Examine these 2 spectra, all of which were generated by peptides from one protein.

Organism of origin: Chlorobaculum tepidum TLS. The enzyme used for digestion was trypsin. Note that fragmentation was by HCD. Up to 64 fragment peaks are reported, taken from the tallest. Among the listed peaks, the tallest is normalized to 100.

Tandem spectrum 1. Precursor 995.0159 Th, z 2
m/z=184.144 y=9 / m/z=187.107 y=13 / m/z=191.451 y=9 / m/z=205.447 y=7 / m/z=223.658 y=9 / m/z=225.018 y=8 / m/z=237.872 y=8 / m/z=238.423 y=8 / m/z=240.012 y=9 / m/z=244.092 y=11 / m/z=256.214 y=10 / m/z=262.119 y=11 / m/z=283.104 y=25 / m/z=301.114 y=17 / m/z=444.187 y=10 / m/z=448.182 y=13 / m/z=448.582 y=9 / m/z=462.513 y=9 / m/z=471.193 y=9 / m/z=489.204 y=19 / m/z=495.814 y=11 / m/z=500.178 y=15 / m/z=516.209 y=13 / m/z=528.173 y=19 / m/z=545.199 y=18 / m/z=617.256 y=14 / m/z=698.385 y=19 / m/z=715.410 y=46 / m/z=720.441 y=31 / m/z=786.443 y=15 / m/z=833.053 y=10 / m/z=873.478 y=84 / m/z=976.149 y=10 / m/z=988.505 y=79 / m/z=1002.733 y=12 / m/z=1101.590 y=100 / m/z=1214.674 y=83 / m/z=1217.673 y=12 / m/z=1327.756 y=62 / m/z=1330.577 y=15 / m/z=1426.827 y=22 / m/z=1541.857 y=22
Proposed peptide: EGNFDVLIIDSAPTGTALR (secure)
Explained peaks:
internal-NF	262.119
b3-18	283.104
b3	301.114
b4	448.182
b5-18	545.199
y7-17	698.385
y7	715.410
y8	786.443
y9	873.478
y10	988.505
y11	1101.590
y12	1214.674
y13	1327.756
y14	1426.827
y15	1541.857

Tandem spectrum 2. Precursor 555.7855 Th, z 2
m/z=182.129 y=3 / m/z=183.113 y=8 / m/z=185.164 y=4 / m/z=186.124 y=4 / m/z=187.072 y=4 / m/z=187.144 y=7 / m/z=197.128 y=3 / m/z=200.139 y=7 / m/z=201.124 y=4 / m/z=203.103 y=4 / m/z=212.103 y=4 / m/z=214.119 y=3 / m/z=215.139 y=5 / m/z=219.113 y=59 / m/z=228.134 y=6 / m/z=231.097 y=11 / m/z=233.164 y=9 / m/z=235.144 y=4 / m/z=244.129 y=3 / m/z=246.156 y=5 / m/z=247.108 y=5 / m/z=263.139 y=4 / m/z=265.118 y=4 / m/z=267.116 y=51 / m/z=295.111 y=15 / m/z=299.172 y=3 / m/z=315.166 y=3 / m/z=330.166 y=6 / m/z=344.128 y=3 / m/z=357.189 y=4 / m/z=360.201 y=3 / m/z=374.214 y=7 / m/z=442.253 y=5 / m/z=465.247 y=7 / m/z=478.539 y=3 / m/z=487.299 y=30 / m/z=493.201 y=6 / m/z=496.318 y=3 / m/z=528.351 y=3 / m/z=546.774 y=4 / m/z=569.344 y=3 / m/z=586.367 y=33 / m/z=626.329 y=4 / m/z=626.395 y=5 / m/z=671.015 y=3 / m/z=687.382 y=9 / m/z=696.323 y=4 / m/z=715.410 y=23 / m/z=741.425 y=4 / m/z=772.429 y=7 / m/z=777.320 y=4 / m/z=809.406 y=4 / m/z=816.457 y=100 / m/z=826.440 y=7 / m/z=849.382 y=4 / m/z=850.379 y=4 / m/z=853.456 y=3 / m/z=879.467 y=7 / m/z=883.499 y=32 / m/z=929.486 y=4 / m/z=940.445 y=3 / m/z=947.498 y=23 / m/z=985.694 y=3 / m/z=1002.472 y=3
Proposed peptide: YMTEVLQAR (secure)
Explained peaks:
internal-TE-28	203.103
internal-TE	231.097
y2	246.156
a2	267.116
b2	295.111
internal-TEV	330.166
y3-17	357.189
y3	374.214
y8-18^2	465.247
y4	487.299
parent-18^2	546.774
y5-17	569.344
y5	586.367
y6	715.410
y7	816.457
y8-18	929.486
y8	947.498

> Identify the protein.
arsenite-transporting ATPase (CT2070, Q8KAT5).

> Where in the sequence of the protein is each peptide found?
YMTEVLQAR (83-91), EGNFDVLIIDSAPTGTALR (122-140).

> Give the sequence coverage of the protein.
They account for 28 of the protein's 394 residues (7%).